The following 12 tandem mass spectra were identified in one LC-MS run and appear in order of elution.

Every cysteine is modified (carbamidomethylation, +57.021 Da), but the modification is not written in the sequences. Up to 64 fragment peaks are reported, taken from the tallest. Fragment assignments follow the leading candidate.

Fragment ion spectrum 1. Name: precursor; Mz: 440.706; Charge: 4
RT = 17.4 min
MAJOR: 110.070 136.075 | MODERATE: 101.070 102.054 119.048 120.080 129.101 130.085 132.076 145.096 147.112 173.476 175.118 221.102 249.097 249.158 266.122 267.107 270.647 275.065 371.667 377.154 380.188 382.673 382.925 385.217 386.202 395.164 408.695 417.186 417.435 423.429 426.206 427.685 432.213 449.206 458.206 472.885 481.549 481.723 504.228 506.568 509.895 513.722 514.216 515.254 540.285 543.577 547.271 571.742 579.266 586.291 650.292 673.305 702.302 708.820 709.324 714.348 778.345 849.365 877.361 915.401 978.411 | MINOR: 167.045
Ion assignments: 147.112 (y1 +K), 540.285 (y4 +HQQ), 270.647 (y4++), 673.305 (y10++), 449.206 (y10+++), 708.820 (y11++ +A), 472.885 (y11+++), 506.568 (y12+++ +T), 129.101 (y1-H2O), 130.085 (y1-NH3), 385.217 (y3-H2O), 386.202 (y3-NH3), 377.154 (int(EHQ-H2O)), 395.164 (int(EHQ)), 101.070 (Q immonium), 102.054 (E immonium), 110.070 (H immonium), 120.080 (F immonium), 709.324 (y11++ 13C)
Putative peptide: NQTAERDEFEHQQK
Conf.: 90%
Could also be: none

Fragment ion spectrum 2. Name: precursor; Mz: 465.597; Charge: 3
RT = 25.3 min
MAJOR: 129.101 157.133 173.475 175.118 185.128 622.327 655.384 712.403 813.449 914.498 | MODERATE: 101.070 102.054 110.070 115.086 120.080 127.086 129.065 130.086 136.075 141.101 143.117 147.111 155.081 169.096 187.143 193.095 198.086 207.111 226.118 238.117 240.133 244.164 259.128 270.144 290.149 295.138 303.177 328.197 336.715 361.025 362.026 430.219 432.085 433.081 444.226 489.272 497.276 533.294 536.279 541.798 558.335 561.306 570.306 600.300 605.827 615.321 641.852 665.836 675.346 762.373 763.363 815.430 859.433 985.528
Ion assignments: 147.111 (y1 +K), 244.164 (y2 +P), 558.335 (y5 +GTR), 655.384 (y6 +P), 328.197 (y6++), 712.403 (y7 +G), 813.449 (y8 +T), 914.498 (y9 +T), 985.528 (y10 +A), 541.798 (y11++ +P), 570.306 (y12++ +G), 605.827 (y13++ +A), 185.128 (b2 +IA), 129.101 (y1-H2O), 130.086 (y1-NH3), 561.306 (y12-H2O++), 157.133 (a2), 226.118 (int(AGP)), 270.144 (int(PAT))
Putative peptide: IAAGPATTGPGTRPK
Conf.: 99%
Could also be: none

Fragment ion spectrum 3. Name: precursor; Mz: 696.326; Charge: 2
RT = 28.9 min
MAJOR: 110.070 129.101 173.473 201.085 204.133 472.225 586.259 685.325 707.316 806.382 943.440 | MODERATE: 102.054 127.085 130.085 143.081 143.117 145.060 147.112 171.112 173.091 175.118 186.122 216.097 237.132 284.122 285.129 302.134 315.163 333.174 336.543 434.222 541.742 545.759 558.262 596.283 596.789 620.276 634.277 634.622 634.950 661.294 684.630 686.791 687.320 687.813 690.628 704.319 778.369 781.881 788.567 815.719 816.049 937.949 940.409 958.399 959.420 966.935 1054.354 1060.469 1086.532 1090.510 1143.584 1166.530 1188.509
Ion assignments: 147.112 (y1 +K), 204.133 (y2 +G), 333.174 (y3 +E), 434.222 (y4 +T), 707.316 (y7 +SGE), 806.382 (y8 +V), 943.440 (y9 +H), 472.225 (y9++), 1090.510 (y10 +F), 545.759 (y10++), 596.283 (y11++ +T), 201.085 (b2 +AE), 302.134 (b3 +T), 586.259 (b5 +FH), 685.325 (b6 +V), 1188.509 (b11), 129.101 (y1-H2O), 130.085 (y1-NH3), 186.122 (y2-H2O), 315.163 (y3-H2O), 284.122 (b3-H2O), 940.409 (b9-H2O), 173.091 (a2), 558.262 (a5), 687.320 (parent-H2O++), 687.813 (parent-NH3++), 145.060 (int(SG)), 237.132 (int(HV)), 102.054 (E immonium), 110.070 (H immonium), 596.789 (y11++ 13C)
Putative peptide: AETFHVSGETEGK
Conf.: 99%
Could also be: none

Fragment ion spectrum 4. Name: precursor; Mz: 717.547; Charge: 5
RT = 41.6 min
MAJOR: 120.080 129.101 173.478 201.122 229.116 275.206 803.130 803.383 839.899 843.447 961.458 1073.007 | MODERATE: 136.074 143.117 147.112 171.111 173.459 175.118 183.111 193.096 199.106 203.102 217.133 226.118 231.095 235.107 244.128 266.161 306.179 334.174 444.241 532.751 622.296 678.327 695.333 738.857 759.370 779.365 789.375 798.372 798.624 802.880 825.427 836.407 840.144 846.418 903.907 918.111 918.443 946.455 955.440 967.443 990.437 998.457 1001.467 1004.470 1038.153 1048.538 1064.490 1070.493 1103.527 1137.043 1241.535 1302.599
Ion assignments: 147.112 (y1 +K), 275.206 (y2 +K), 843.447 (y7), 695.333 (y12++), 738.857 (y13++ +S), 789.375 (y14++ +T), 846.418 (y15++ +N), 903.907 (y16++ +D), 1073.007 (y19++ +PQL), 1137.043 (y20++ +K), 836.407 (y22+++ +PH), 918.111 (y25+++ +GTS), 229.116 (b2 +LD), 990.437 (b9), 129.101 (y1-H2O), 825.427 (y7-H2O), 1064.490 (y19-NH3++), 201.122 (a2), 120.080 (F immonium), 918.443 (y25+++ 13C)
Putative peptide: LDFPTEEGTSPHKPQLDNTSSSEDKPVQEDKK
Conf.: 90%
Could also be: none

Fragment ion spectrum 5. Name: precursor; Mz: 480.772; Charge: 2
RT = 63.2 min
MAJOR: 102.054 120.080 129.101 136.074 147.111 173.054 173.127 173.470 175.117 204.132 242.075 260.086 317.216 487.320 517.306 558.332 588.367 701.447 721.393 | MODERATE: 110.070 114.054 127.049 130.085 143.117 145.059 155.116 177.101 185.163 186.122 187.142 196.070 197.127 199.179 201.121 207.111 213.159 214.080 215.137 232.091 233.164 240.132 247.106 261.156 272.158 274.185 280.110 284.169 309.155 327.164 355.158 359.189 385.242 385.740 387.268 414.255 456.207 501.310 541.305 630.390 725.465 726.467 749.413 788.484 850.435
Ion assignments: 147.111 (y1 +K), 204.132 (y2 +G), 317.216 (y3 +L), 487.320 (y5 +GI), 588.367 (y6 +T), 701.447 (y7 +L), 788.484 (y8 +S), 173.054 (b2 +DG), 260.086 (b3 +S), 129.101 (y1-H2O), 130.085 (y1-NH3), 186.122 (y2-H2O), 385.740 (y8-H2O++), 242.075 (b3-H2O), 355.158 (b4-H2O), 456.207 (b5-H2O), 145.059 (a2), 232.091 (a3), 173.127 (int(SL-CO)), 187.142 (int(LT-CO)), 197.127 (int(LT-H2O)), 201.121 (int(SL)), 215.137 (int(LT)), 272.158 (int(LTG)), 359.189 (int(GSLT)), 385.242 (int(LTGI))
Putative peptide: DGSLTGILGK
Conf.: 99%
Could also be: none

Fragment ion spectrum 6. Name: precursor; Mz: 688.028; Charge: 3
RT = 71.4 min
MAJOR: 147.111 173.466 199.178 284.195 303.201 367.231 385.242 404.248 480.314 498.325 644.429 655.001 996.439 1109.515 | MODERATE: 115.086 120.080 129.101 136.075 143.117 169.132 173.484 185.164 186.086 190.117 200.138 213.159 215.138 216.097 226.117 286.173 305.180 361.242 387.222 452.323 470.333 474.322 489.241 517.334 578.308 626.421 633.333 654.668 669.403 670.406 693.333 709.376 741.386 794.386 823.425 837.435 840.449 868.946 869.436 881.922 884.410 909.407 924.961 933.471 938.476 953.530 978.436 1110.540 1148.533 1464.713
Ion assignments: 147.111 (y1 +K), 404.248 (y4 +SAV), 578.308 (y6 +SS), 693.333 (y7 +D), 794.386 (y8 +T), 909.407 (y9 +D), 996.439 (y10 +S), 1109.515 (y11 +L), 213.159 (b2 +LV), 840.449 (b8), 953.530 (b9 +I), 129.101 (y1-H2O), 387.222 (y4-NH3), 978.436 (y10-H2O), 709.376 (b7-NH3), 823.425 (b8-NH3), 185.164 (a2)
Putative peptide: LVQSQLGNILSDTDSSSAVK
Conf.: 99%
Could also be: none

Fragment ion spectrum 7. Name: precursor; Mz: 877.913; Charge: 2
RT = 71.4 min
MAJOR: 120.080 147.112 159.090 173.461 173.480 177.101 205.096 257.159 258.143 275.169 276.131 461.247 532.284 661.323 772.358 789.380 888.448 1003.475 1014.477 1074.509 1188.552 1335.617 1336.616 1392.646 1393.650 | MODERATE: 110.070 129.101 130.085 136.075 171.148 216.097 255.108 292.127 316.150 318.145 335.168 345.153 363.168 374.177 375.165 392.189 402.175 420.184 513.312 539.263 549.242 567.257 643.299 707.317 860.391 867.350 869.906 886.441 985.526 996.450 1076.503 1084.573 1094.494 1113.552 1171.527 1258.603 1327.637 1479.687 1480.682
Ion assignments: 147.112 (y1 +K), 275.169 (y2 +Q), 461.247 (y3 +W), 532.284 (y4 +A), 661.323 (y5 +E), 789.380 (y6 +Q), 888.448 (y7 +V), 1003.475 (y8 +D), 1074.509 (y9 +A), 1188.552 (y10 +N), 1335.617 (y11 +F), 1392.646 (y12 +G), 1479.687 (y13 +S), 205.096 (b2 +FG), 276.131 (b3 +A), 363.168 (b4 +S), 420.184 (b5 +G), 567.257 (b6 +F), 867.350 (b9 +NAD), 1094.494 (b11 +VQ), 129.101 (y1-H2O), 130.085 (y1-NH3), 257.159 (y2-H2O), 258.143 (y2-NH3), 772.358 (y6-NH3), 1171.527 (y10-NH3), 345.153 (b4-H2O), 402.175 (b5-H2O), 549.242 (b6-H2O), 177.101 (a2), 335.168 (a4), 392.189 (a5), 216.097 (int(GAS)), 292.127 (int(SGF)), 120.080 (F immonium), 159.090 (W immonium), 1336.616 (y11 13C), 1393.650 (y12 13C), 1480.682 (y13 13C)
Putative peptide: FGASGFNADVQEAWQK
Conf.: 99%
Could also be: none

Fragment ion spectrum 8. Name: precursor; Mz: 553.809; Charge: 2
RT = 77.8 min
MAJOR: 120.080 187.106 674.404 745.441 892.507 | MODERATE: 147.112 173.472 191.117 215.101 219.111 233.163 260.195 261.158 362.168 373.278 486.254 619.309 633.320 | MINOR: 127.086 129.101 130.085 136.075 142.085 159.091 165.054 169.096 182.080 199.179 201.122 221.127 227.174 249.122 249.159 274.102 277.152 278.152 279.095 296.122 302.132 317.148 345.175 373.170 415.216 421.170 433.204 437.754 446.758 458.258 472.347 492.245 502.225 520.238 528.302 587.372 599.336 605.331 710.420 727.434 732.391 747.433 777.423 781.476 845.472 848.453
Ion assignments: 147.112 (y1 +K), 260.195 (y2 +L), 373.278 (y3 +L), 472.347 (y4 +V), 587.372 (y5 +D), 674.404 (y6 +S), 745.441 (y7 +A), 892.507 (y8 +F), 446.758 (y8++), 215.101 (b2 +DV), 362.168 (b3 +F), 433.204 (b4 +A), 520.238 (b5 +S), 129.101 (y1-H2O), 130.085 (y1-NH3), 727.434 (y7-H2O), 437.754 (y8-H2O++), 502.225 (b5-H2O), 187.106 (a2), 492.245 (a5), 191.117 (int(FA-CO)), 199.179 (int(LL-CO)), 219.111 (int(FA)), 227.174 (int(LL)), 274.102 (int(ASD)), 302.132 (int(SDV)), 373.170 (int(ASDV)), 415.216 (int(SDVL)), 421.170 (int(FASD)), 120.080 (F immonium)
Putative peptide: DVFASDVLLK
Conf.: 99%
Could also be: none

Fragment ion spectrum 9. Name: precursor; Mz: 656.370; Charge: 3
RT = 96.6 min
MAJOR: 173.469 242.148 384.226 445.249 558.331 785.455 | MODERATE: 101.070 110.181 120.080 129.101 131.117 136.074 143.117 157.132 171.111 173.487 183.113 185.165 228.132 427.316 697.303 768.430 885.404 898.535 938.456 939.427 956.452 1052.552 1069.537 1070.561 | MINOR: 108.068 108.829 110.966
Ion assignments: 445.249 (y4), 558.331 (y5 +L), 785.455 (y7 +QV), 898.535 (y8 +I), 242.148 (b3 +AIG), 956.452 (b10), 1069.537 (b11 +L), 768.430 (y7-NH3), 938.456 (b10-H2O), 939.427 (b10-NH3), 157.132 (a2), 143.117 (int(IG-CO)), 171.111 (int(IG)), 228.132 (int(LN)), 101.070 (Q immonium)
Putative peptide: AIGLSLNDDGLIQVLGNVR
Conf.: 90%
Could also be: none

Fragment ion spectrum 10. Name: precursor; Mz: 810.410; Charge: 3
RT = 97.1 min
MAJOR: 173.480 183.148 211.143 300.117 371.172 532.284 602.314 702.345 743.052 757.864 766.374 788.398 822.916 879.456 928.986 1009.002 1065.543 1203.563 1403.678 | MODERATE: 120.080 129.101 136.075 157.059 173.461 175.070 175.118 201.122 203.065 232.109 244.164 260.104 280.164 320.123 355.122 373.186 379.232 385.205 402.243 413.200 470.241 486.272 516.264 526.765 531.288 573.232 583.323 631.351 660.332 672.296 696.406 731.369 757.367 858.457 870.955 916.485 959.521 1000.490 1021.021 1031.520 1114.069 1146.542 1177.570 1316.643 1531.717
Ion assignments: 175.118 (y1 +R), 402.243 (y3 +VQ), 531.288 (y4 +E), 602.314 (y5 +A), 788.398 (y6 +W), 916.485 (y7 +K), 1031.520 (y8 +D), 516.264 (y8++), 1146.542 (y9 +D), 1203.563 (y10 +G), 1316.643 (y11 +I), 1403.678 (y12 +S), 702.345 (y12++), 766.374 (y13++ +Q), 822.916 (y14++ +L), 879.456 (y15++ +L), 928.986 (y16++ +V), 1009.002 (y17++ +C), 1065.543 (y18++ +L), 1114.069 (y19++ +P), 743.052 (y19+++), 203.065 (b2 +SD), 300.117 (b3 +P), 413.200 (b4 +L), 573.232 (b5 +C), 672.296 (b6 +V), 757.367 (y13-H2O++), 757.864 (y13-NH3++), 1000.490 (y17-NH3++), 175.070 (a2), 385.205 (a4), 183.148 (int(PL-CO)), 201.122 (int(SI)), 211.143 (int(PL)), 232.109 (int(CV-CO)), 260.104 (int(CV)), 371.172 (int(PLC)), 373.186 (int(LCV)), 470.241 (int(PLCV)), 486.272 (int(LCVL)), 583.323 (int(PLCVL)), 696.406 (int(PLCVLL))
Putative peptide: SDPLCVLLQSIGDDKWAEVQR
Conf.: 99%
Could also be: none

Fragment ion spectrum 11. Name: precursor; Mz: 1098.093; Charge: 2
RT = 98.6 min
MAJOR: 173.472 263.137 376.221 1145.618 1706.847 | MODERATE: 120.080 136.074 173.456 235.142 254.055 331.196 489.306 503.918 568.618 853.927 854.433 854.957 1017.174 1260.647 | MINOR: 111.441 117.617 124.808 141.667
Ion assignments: 1145.618 (y10), 1260.647 (y11 +D), 1706.847 (y15), 853.927 (y15++), 263.137 (b2 +YV), 376.221 (b3 +I), 489.306 (b4 +I), 235.142 (a2), 120.080 (F immonium), 136.074 (Y immonium), 854.433 (y15++ 13C)
Putative peptide: YVIIPTTFDPSLQGDFLLR
Conf.: 90%
Could also be: none

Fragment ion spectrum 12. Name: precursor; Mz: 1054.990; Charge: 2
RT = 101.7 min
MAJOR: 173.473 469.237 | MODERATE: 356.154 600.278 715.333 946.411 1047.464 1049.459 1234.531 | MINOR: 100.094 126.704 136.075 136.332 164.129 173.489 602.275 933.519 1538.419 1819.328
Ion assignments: 715.333 (y5), 946.411 (y8 +SGS), 1047.464 (y9 +T), 356.154 (b3 +(ac)-AQN), 469.237 (b4 +I), 600.278 (b5 +M), 136.075 (Y immonium)
Putative peptide: (ac)-AQNIMLYWTSGSPPCWR
Conf.: 90%
Could also be: none

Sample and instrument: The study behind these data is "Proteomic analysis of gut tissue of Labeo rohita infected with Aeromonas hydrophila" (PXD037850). The analysed material came from Labeo rohita. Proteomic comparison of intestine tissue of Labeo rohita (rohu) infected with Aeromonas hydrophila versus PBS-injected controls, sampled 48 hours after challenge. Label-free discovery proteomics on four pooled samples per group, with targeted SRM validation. Recorded for this sample: material: intestine tissue; treatment: vehicle (PBS injection); time: 48 hours post infection. Digestion of the proteins employed trypsin. These are HCD spectra acquired on Orbitrap Fusion.